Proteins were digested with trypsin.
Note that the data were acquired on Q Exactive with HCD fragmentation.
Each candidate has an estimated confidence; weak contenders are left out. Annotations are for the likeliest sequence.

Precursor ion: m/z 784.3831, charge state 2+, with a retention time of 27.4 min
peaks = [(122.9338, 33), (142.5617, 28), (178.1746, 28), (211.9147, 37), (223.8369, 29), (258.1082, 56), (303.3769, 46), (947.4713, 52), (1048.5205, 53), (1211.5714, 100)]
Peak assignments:
- y9, 947.4713
- y10 +T, 1048.5205
- y11 +Y, 1211.5714
- b3 +EGA, 258.1082
Sequences that fit:
#1 EGAVYTAETAQGDKK 0.90
Modified residues: none; Error: -0.6 ppm; Explained intensity: 57%; Bond coverage: 4 of 14; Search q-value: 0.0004; Precursor neutral mass: 1566.752 Da